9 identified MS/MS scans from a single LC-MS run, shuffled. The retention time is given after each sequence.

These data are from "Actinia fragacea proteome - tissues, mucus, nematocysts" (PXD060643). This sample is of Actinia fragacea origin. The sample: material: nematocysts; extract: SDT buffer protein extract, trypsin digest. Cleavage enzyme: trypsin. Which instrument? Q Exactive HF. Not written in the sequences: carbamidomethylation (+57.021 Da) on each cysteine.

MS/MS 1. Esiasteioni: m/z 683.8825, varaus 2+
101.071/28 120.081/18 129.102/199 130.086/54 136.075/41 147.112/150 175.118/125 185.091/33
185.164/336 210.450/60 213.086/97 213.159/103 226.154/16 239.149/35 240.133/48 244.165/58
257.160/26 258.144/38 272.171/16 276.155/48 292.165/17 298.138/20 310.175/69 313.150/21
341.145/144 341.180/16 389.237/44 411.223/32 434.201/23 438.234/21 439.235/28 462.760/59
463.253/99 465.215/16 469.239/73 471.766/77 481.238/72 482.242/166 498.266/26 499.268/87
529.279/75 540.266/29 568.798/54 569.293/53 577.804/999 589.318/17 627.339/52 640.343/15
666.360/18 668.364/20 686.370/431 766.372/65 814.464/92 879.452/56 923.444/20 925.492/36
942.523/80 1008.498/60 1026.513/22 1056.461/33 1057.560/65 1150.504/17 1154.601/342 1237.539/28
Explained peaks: y1 (147.11), y2 (276.16), y3 (389.24), y5 (589.32), y6 (686.37), y7 (814.46), y8 (942.52), y8 2+ (471.77), y9 2+ (529.28), y10 (1154.60), y10 2+ (577.80), y11 2+ (627.34), b2 (213.16), y1-H2O (129.10), y1-NH3 (130.09), y2-H2O (258.14), y6-H2O (668.36), y8-NH3 (925.49), y8-H2O 2+ (462.76), y8-NH3 2+ (463.25), y10-H2O 2+ (568.80), y10-NH3 2+ (569.29), a2 (185.16), internal PD-CO (185.09), internal PD (213.09), internal KP (226.15), internal QK (257.16), internal PAE (298.14), internal PDQ (341.15), internal PAEI (411.22), internal PDQK (469.24), internal PAEIE (540.27), imm Q (101.07)
Matches:
1. LVPDQKPAEIEK (confidence 99%)
RT: 21.2 min

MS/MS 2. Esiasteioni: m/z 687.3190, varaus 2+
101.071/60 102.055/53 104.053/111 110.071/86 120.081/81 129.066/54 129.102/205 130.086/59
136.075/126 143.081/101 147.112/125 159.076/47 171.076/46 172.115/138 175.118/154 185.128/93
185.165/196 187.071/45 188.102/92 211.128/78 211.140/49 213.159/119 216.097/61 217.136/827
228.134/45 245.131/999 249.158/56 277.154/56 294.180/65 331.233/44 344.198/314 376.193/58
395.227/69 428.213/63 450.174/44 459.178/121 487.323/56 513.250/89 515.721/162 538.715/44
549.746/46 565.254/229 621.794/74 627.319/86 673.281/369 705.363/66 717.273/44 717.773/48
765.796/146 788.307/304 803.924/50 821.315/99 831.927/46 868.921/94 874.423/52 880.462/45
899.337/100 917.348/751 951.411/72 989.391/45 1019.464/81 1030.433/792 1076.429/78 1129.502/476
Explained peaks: y1 (175.12), y3 (376.19), y4 (513.25), y5 (673.28), y6 (788.31), y7 (917.35), y7 2+ (459.18), y8 (1030.43), y8 2+ (515.72), y9 (1129.50), y9 2+ (565.25), y10 2+ (621.79), b2 (245.13), b3 (344.20), y7-H2O (899.34), y7-H2O 2+ (450.17), a2 (217.14), internal LV-CO (185.17), internal LV (213.16), imm E (102.06), imm M (104.05), imm H (110.07)
Matches:
1. MLVIEDCHNSR (confidence 99%)
RT: 24.1 min

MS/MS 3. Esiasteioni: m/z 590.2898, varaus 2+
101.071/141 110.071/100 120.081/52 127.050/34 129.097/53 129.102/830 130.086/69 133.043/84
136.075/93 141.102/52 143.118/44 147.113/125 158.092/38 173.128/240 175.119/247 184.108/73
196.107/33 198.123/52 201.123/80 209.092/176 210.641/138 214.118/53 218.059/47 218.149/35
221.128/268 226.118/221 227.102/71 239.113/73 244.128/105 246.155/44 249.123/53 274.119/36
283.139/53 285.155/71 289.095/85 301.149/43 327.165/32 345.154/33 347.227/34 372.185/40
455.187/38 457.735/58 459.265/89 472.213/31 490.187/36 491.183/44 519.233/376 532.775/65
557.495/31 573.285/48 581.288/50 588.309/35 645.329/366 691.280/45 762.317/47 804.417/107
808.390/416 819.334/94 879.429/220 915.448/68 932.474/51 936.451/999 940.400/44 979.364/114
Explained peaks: y1 (175.12), y2 (246.16), y4 (459.27), y5 (588.31), y6 (645.33), y7 (808.39), y8 (879.43), y9 (936.45), y10 2+ (532.78), b2 (244.13), b3 (301.15), b4 (372.19), y1-NH3 (158.09), b2-H2O (226.12), b2-NH3 (227.10), b3-H2O (283.14), precursor-H2O 2+ (581.29), internal NV (214.12), internal NVA (285.16), imm Y (136.08)
Matches:
1. DKGAYGENVAR (confidence 99%)
RT: 12.9 min

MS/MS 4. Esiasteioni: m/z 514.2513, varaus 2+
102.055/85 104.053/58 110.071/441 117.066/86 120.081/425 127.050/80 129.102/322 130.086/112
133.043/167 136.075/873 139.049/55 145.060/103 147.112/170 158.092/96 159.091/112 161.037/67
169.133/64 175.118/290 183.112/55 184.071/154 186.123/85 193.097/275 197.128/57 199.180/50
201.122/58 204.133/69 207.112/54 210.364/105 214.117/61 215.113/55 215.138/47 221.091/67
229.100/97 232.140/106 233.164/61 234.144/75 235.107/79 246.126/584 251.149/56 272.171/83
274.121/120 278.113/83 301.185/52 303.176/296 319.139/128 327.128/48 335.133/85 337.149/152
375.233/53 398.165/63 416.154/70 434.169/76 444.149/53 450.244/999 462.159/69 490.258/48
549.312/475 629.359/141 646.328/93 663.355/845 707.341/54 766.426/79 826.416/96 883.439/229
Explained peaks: y1 (175.12), y2 (232.14), y3 (303.18), y4 (450.24), y5 (549.31), y6 (663.36), y7 (826.42), y8 (883.44), b2 (145.06), y1-NH3 (158.09), y2-NH3 (215.11), y6-NH3 (646.33), b2-H2O (127.05), b3-H2O (184.07), b5-NH3 (462.16), a2 (117.07), internal NV-CO (186.12), internal GY-CO (193.10), internal NV (214.12), internal GY (221.09), internal YN (278.11), internal GYN (335.13), imm F (120.08), imm Y (136.08)
Matches:
1. GSGYNVFAGR (confidence 99%)
RT: 34.0 min

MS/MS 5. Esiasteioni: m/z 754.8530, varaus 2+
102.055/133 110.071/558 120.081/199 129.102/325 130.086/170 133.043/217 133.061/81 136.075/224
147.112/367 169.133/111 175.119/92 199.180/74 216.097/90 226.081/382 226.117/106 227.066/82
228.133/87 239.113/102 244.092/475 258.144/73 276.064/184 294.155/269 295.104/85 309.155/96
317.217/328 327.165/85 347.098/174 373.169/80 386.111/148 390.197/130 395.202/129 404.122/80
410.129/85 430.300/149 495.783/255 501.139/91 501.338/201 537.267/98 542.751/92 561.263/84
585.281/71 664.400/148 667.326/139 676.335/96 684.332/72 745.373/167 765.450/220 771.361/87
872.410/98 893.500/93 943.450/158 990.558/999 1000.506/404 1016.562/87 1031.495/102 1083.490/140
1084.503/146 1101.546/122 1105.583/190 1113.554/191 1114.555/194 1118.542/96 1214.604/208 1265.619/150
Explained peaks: y1 (147.11), y3 (317.22), y4 (430.30), y5 (501.34), y6 (664.40), y7 (765.45), y8 (893.50), y9 (990.56), y9 2+ (495.78), y10 (1105.58), y11 (1265.62), b2 (244.09), b3 (404.12), y1-H2O (129.10), y1-NH3 (130.09), b2-H2O (226.08), b2-NH3 (227.07), b3-H2O (386.11), b4-H2O (501.14), a1 (102.06), a2 (216.10), internal PQ (226.12), internal CD (276.06), internal PQT-H2O (309.16), internal PQT (327.17), internal PQTYA (561.26), imm C(cam) (133.04), imm Y (136.08)
Matches:
1. ENCDPQTYAIGIK (confidence 99%)
RT: 40.9 min

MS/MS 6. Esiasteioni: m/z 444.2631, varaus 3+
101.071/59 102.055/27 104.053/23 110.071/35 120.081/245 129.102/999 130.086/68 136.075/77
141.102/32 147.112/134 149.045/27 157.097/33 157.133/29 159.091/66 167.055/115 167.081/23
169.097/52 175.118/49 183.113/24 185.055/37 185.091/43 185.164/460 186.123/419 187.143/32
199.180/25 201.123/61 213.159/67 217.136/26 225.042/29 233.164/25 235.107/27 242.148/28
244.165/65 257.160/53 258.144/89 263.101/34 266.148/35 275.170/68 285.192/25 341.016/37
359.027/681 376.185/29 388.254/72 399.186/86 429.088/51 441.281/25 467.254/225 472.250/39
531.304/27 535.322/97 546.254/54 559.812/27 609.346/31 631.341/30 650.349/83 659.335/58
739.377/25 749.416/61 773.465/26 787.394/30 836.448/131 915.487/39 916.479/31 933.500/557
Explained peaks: y1 (147.11), y2 (275.17), y3 (388.25), y4 (535.32), y5 (650.35), y6 (749.42), y7 (836.45), y8 (933.50), y8 2+ (467.25), y9 2+ (531.30), y10 2+ (559.81), y11 2+ (609.35), b2 (213.16), y1-H2O (129.10), y1-NH3 (130.09), y2-H2O (257.16), y2-NH3 (258.14), y8-H2O (915.49), y8-NH3 (916.48), a2 (185.16), internal VGK (285.19), internal DFL (376.19), internal PSVD (399.19), internal PSVDF (546.25), internal PSVDFL (659.34), imm Q (101.07), imm F (120.08)
Matches:
1. LVGKPSVDFLQK (confidence 99%)
RT: 39.6 min

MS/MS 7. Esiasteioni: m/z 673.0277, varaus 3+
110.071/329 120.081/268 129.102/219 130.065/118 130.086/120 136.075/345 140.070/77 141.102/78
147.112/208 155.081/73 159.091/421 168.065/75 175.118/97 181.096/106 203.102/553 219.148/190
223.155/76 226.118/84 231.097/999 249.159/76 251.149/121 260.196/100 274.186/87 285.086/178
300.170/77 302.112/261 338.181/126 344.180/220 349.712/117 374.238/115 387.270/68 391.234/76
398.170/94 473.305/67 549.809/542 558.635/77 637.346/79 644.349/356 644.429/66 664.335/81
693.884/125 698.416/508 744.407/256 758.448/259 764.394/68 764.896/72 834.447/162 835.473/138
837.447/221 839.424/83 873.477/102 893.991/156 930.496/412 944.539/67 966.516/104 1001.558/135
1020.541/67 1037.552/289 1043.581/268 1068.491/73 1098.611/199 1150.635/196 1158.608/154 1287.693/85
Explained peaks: y1 (147.11), y2 (260.20), y3 (374.24), y4 (473.31), y6 (698.42), y6 2+ (349.71), y7 (835.47), y8 (966.52), y9 (1037.55), y10 (1150.64), y11 (1287.69), y11 2+ (644.35), y12 2+ (693.88), y13 2+ (744.41), y14 2+ (837.45), y14 3+ (558.64), y15 2+ (893.99), b2 (231.10), b3 (344.18), y1-H2O (129.10), y1-NH3 (130.09), a2 (203.10), internal HL-CO (223.16), internal PQ (226.12), internal HL (251.15), internal LW (300.17), internal TVH (338.18), imm H (110.07), imm W (159.09)
Matches:
1. TELWTVHLAMHPQVNLK (confidence 99%)
RT: 56.1 min

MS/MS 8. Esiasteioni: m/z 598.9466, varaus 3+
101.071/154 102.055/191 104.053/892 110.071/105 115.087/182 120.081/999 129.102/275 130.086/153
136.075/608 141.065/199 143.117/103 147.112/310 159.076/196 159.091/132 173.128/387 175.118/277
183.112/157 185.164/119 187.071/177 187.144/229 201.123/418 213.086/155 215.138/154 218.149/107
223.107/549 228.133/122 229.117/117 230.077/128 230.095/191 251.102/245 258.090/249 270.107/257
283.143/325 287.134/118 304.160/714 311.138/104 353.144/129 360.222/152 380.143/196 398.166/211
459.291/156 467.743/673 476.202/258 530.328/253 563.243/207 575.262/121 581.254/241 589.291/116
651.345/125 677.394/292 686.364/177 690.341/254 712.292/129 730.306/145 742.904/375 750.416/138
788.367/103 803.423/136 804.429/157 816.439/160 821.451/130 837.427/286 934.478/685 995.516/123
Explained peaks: y1 (147.11), y3 (360.22), y4 (459.29), y5 (530.33), y6 (677.39), y7 (837.43), y8 (934.48), y8 2+ (467.74), b2 (229.12), b7 (730.31), y1-H2O (129.10), y1-NH3 (130.09), b6-H2O (581.25), b7-H2O (712.29), a1 (102.06), a2 (201.12), internal GPD (270.11), internal PCFAV (575.26), imm M (104.05), imm F (120.08)
Matches:
1. EVGPDTMMPCFAVNVK (confidence 99%)
RT: 65.8 min

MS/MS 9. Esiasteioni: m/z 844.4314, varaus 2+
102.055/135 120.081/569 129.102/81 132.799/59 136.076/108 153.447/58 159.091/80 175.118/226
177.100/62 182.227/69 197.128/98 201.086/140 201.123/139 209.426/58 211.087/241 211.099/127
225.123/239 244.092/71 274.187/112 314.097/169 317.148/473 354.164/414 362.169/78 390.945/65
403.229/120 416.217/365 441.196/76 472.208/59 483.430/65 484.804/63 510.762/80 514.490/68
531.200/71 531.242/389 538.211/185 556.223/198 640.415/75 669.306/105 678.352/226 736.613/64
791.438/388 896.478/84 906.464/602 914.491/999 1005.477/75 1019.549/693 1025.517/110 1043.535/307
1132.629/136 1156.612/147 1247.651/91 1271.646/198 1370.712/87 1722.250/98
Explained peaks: y1 (175.12), y5 (678.35), y6 (791.44), y7 (906.46), y8 (1019.55), y9 (1132.63), y10 (1247.65), b2 (225.12), b3 (354.16), b4 (441.20), b5 (556.22), b6 (669.31), b5-H2O (538.21), a2 (197.13), internal NE (244.09), imm E (102.06), imm F (120.08)
Matches:
1. [-17.0265]-QIESDILDINEIFR (confidence 99%)
RT: 78.4 min